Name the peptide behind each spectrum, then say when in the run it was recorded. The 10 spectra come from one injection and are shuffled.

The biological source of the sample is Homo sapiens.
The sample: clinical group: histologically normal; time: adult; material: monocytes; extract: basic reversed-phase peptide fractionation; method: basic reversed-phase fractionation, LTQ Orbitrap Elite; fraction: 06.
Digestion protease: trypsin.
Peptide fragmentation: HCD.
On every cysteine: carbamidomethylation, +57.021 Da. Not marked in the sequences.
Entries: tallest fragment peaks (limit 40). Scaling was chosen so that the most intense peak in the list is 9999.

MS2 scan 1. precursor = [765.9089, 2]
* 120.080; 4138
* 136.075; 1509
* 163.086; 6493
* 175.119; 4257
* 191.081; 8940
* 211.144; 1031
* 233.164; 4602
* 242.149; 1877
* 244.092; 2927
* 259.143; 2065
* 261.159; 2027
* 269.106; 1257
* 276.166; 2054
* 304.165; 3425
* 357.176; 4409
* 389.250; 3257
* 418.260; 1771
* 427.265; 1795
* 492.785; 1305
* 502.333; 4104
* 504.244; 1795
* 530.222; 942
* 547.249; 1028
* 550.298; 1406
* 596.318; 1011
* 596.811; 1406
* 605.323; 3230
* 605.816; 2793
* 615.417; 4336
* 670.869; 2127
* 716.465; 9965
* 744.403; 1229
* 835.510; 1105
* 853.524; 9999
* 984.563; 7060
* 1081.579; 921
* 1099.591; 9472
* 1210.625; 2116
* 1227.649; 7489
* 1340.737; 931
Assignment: [+43.0058]-FLQDMHTLLLTR (0.99)
Ion assignments: 175.119: y1 +R, 276.166: y2 +T, 389.250: y3 +L, 502.333: y4 +L, 615.417: y5 +L, 716.465: y6 +T, 853.524: y7 +H, 427.265: y7++, 984.563: y8 +M, 492.785: y8++, 1099.591: y9 +D, 550.298: y9++, 1227.649: y10 +Q, 1340.737: y11 +L, 670.869: y11++, 191.081: b1 +[+43.0058]-F, 304.165: b2 +L, 547.249: b4 +QD, 835.510: y7-H2O, 418.260: y7-H2O++, 1081.579: y9-H2O, 1210.625: y10-NH3, 605.323: y10-H2O++, 605.816: y10-NH3++, 530.222: b4-NH3, 163.086: a1, 242.149: internal LQ, 244.092: internal QD, 269.106: internal MH, 357.176: internal LQD, 120.080: imm F
RT (min): 76.9

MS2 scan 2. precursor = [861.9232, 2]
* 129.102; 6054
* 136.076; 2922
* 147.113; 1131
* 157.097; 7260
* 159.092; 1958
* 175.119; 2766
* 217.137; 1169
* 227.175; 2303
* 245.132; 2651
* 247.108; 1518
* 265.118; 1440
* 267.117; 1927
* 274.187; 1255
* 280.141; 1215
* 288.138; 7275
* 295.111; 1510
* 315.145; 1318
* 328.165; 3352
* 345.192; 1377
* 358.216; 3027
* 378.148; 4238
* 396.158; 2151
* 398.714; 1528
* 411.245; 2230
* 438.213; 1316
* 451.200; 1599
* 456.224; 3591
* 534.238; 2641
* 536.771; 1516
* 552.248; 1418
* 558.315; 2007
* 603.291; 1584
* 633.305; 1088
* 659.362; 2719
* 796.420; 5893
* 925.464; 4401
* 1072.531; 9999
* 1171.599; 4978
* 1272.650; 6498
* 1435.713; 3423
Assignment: [+43.0058]-IMYTVFEHTFHVR (0.99)
Ion assignments: 175.119: y1 +R, 274.187: y2 +V, 411.245: y3 +H, 558.315: y4 +F, 659.362: y5 +T, 796.420: y6 +H, 398.714: y6++, 925.464: y7 +E, 1072.531: y8 +F, 536.771: y8++, 1171.599: y9 +V, 1272.650: y10 +T, 1435.713: y11 +Y, 157.097: b1 +[+43.0058]-I, 288.138: b2 +M, 451.200: b3 +Y, 552.248: b4 +T, 534.238: b4-H2O, 633.305: b5-H2O, 129.102: a1, 247.108: internal YT-H2O, 265.118: internal YT, 267.117: internal MY-CO, 295.111: internal MY, 378.148: internal MYT-H2O, 396.158: internal MYT, 136.076: imm Y
RT (min): 74.9

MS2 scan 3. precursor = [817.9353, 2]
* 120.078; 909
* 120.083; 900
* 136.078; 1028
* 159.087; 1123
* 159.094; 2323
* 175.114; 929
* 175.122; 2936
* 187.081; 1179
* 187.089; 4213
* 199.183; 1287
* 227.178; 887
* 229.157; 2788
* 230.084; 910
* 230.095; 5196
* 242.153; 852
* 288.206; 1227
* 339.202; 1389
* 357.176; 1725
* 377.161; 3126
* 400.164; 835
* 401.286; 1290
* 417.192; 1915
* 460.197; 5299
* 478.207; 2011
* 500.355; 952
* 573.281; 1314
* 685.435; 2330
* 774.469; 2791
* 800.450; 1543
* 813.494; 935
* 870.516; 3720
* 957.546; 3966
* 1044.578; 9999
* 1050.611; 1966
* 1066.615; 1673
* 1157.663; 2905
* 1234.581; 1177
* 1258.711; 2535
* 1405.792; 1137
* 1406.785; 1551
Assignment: [+43.0058]-WFTLSSGQGQVLLR (0.99)
Ion assignments: 175.122: y1 +R, 288.206: y2 +L, 401.286: y3 +L, 500.355: y4 +V, 685.435: y6 +GQ, 813.494: y7 +Q, 870.516: y8 +G, 957.546: y9 +S, 1044.578: y10 +S, 1157.663: y11 +L, 1258.711: y12 +T, 1405.792: y13 +F, 230.095: b1 +[+43.0058]-W, 377.161: b2 +F, 478.207: b3 +T, 1234.581: b11, 460.197: b3-H2O, 573.281: b4-H2O, 120.083: imm F, 159.094: imm W, 1406.785: y13 isotope
RT (min): 74.7

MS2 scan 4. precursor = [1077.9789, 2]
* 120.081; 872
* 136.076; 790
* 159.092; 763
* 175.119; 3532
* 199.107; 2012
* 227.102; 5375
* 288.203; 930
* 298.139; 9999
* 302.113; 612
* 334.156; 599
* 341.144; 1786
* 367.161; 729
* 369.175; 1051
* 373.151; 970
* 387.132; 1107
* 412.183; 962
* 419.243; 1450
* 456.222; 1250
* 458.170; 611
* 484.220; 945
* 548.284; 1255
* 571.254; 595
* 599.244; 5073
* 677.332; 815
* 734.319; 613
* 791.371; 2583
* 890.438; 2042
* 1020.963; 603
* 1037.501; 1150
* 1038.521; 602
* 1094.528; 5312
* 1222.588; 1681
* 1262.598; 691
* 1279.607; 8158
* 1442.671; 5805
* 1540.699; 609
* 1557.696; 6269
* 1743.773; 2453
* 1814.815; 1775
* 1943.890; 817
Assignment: [+43.0058]-APEAWDYGQGFVNEEMIR (0.99)
Ion assignments: 175.119: y1 +R, 288.203: y2 +I, 419.243: y3 +M, 548.284: y4 +E, 677.332: y5 +E, 791.371: y6 +N, 890.438: y7 +V, 1037.501: y8 +F, 1094.528: y9 +G, 1222.588: y10 +Q, 1279.607: y11 +G, 1442.671: y12 +Y, 1557.696: y13 +D, 1743.773: y14 +W, 1814.815: y15 +A, 1020.963: y17++ +PE, 341.144: b3 +[+43.0058]-APE, 412.183: b4 +A, 199.107: internal PE-CO, 227.102: internal PE, 298.139: internal PEA, 302.113: internal WD, 373.151: internal AWD, 484.220: internal PEAW, 599.244: internal PEAWD, 120.081: imm F, 136.076: imm Y, 159.092: imm W
RT (min): 69.3

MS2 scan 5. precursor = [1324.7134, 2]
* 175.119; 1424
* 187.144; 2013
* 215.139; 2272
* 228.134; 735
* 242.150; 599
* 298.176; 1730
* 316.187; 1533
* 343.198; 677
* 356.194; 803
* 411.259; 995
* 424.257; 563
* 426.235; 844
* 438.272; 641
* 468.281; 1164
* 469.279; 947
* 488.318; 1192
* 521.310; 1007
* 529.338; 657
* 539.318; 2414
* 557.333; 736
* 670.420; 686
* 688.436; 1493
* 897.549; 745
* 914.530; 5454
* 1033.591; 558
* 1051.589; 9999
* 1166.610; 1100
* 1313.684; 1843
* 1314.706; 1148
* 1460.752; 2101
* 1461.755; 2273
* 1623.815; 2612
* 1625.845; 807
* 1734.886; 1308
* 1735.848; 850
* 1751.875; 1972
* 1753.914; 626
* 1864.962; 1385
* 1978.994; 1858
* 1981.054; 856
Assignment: TLTLGALNLQYFFDHPESLSLLR (0.99)
Ion assignments: 175.119: y1 +R, 488.318: y4 +SLL, 688.436: y6 +SL, 914.530: y8 +PE, 1051.589: y9 +H, 1166.610: y10 +D, 1313.684: y11 +F, 1460.752: y12 +F, 1623.815: y13 +Y, 1751.875: y14 +Q, 1864.962: y15 +L, 1978.994: y16 +N, 215.139: b2 +TL, 316.187: b3 +T, 557.333: b6 +LGA, 1734.886: b15, 298.176: b3-H2O, 411.259: b4-H2O, 468.281: b5-H2O, 539.318: b6-H2O, 187.144: a2, 529.338: a6, 228.134: internal LN, 242.150: internal LQ, 343.198: internal TLGA, 356.194: internal NLQ, 469.279: internal LNLQ, 1461.755: y12 isotope
RT (min): 80.5

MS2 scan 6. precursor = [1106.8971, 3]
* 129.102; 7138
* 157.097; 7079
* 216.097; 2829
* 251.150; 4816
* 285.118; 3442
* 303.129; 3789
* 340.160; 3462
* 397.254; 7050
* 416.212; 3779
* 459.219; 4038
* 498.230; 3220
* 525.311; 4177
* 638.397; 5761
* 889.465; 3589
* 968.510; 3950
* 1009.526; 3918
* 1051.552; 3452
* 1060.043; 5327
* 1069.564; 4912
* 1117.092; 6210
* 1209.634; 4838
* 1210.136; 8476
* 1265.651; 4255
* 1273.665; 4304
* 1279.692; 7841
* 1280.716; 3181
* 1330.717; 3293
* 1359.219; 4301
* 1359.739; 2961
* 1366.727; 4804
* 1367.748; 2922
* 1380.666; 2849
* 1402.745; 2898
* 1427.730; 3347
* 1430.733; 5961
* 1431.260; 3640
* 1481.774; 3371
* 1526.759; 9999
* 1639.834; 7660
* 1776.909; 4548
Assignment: [+43.0058]-LSNTGSGLQWLTGALHLCSPLTSQDIQHLK (0.99)
Ion assignments: 397.254: y3 +HLK, 525.311: y4 +Q, 638.397: y5 +I, 968.510: y8 +SQD, 1069.564: y9 +T, 1279.692: y11 +PL, 1366.727: y12 +S, 1526.759: y13 +C, 1639.834: y14 +L, 1776.909: y15 +H, 1009.526: y18++ +GAL, 1060.043: y19++ +T, 1209.634: y21++ +WL, 1273.665: y22++ +Q, 1430.733: y26++, 157.097: b1 +[+43.0058]-L, 459.219: b4 +SNT, 1051.552: y9-H2O, 340.160: b3-H2O, 498.230: b5-H2O, 129.102: a1, 216.097: internal NT, 251.150: internal LH, 285.118: internal SNT-H2O, 303.129: internal SNT, 1210.136: y21++ isotope
RT (min): 77.4

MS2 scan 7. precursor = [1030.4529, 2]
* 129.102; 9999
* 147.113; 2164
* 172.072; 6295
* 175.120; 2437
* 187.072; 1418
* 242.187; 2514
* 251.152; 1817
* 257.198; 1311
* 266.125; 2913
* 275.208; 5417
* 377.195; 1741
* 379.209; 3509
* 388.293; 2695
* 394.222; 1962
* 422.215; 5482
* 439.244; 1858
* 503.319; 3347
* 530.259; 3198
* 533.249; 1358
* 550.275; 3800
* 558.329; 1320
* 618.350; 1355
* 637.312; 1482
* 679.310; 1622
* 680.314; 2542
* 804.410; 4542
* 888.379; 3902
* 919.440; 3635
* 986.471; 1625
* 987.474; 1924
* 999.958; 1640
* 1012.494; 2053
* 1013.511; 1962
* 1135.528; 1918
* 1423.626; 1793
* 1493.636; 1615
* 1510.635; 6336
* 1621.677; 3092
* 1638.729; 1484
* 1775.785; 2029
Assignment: [+43.0058]-QLHQSCQTDDGEDDLKK (0.99)
Ion assignments: 147.113: y1 +K, 275.208: y2 +K, 388.293: y3 +L, 503.319: y4 +D, 618.350: y5 +D, 804.410: y7 +GE, 919.440: y8 +D, 1135.528: y10 +TD, 1423.626: y12 +CQ, 1510.635: y13 +S, 888.379: y15++ +HQ, 172.072: b1 +[+43.0058]-Q, 422.215: b3 +LH, 550.275: b4 +Q, 637.312: b5 +S, 129.102: y1-H2O, 257.198: y2-H2O, 1621.677: y14-NH3, 533.249: b4-NH3, 394.222: a3, 187.072: internal GE, 242.187: internal LK, 251.152: internal LH, 266.125: internal HQ, 379.209: internal LHQ
RT (min): 15.9

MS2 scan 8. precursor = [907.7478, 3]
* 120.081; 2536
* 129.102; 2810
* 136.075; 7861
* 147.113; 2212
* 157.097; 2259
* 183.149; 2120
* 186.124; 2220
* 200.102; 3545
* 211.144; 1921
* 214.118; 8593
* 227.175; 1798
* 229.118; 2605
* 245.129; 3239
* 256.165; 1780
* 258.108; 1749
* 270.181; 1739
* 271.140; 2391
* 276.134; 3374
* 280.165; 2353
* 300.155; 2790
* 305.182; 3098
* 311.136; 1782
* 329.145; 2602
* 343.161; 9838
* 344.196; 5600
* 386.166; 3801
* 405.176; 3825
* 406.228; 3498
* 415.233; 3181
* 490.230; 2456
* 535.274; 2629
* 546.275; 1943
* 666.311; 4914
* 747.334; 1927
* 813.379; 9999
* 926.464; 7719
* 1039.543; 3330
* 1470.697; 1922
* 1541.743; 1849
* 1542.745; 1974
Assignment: [+43.0058]-AVEFQEAQAYADDNSLLFMETSAK (0.99)
Ion assignments: 147.113: y1 +K, 305.182: y3 +SA, 406.228: y4 +T, 535.274: y5 +E, 666.311: y6 +M, 813.379: y7 +F, 926.464: y8 +L, 1039.543: y9 +L, 214.118: b2 +[+43.0058]-AV, 343.161: b3 +E, 490.230: b4 +F, 747.334: b6 +QE, 129.102: y1-H2O, 186.124: a2, 200.102: internal AQ, 227.175: internal LL, 229.118: internal VE, 258.108: internal QE, 271.140: internal AQA, 276.134: internal FQ, 311.136: internal QEA-H2O, 329.145: internal QEA, 405.176: internal EFQ, 120.081: imm F, 136.075: imm Y
RT (min): 74.9

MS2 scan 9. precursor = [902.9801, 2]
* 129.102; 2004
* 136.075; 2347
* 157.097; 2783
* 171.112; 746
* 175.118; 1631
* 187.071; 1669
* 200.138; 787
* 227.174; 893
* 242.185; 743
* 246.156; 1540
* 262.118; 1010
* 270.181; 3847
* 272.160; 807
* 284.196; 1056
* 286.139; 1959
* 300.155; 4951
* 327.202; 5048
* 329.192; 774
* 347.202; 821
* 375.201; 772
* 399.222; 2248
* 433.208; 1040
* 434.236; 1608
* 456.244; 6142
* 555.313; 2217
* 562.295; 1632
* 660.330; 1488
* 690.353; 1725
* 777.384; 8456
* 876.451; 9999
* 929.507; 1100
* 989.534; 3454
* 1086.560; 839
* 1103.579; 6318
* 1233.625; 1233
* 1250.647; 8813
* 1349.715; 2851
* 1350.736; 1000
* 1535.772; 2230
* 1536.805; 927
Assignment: [+43.0058]-LIGEVFNIVSQQSTAR (0.99)
Ion assignments: 175.118: y1 +R, 246.156: y2 +A, 347.202: y3 +T, 434.236: y4 +S, 562.295: y5 +Q, 690.353: y6 +Q, 777.384: y7 +S, 876.451: y8 +V, 989.534: y9 +I, 1103.579: y10 +N, 1250.647: y11 +F, 1349.715: y12 +V, 1535.772: y14 +GE, 157.097: b1 +[+43.0058]-L, 270.181: b2 +I, 327.202: b3 +G, 456.244: b4 +E, 555.313: b5 +V, 929.507: b8 +FNI, 329.192: y3-H2O, 1086.560: y10-NH3, 1233.625: y11-NH3, 129.102: a1, 242.185: a2, 171.112: internal IG, 187.071: internal GE, 262.118: internal FN, 286.139: internal GEV, 300.155: internal IGE, 375.201: internal FNI, 399.222: internal IGEV, 433.208: internal GEVF
RT (min): 85.6

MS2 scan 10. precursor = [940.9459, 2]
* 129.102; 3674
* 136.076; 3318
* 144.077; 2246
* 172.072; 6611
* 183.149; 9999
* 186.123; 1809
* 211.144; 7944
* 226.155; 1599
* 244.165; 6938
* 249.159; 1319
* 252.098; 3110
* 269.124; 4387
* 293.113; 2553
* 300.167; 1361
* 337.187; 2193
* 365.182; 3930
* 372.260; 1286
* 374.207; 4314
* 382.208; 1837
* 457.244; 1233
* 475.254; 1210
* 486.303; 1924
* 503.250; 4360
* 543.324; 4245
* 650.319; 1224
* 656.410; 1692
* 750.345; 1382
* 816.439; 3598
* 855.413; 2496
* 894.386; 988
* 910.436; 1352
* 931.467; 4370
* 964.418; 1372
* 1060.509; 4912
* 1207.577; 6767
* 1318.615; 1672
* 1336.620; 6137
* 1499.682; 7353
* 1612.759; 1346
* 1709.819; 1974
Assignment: [+43.0058]-QPLYEFEDCLGGGKPK (0.99)
Ion assignments: 244.165: y2 +PK, 372.260: y3 +K, 486.303: y5 +GG, 543.324: y6 +G, 656.410: y7 +L, 816.439: y8 +C, 931.467: y9 +D, 1060.509: y10 +E, 1207.577: y11 +F, 1336.620: y12 +E, 1499.682: y13 +Y, 750.345: y13++, 1612.759: y14 +L, 1709.819: y15 +P, 855.413: y15++, 172.072: b1 +[+43.0058]-Q, 269.124: b2 +P, 382.208: b3 +L, 129.102: y1-H2O, 226.155: y2-H2O, 1318.615: y12-H2O, 252.098: b2-NH3, 365.182: b3-NH3, 144.077: a1, 183.149: internal PL-CO, 186.123: internal GK, 211.144: internal PL, 293.113: internal YE, 300.167: internal GGGK, 374.207: internal PLY, 503.250: internal PLYE, 650.319: internal PLYEF, 136.076: imm Y
RT (min): 58.8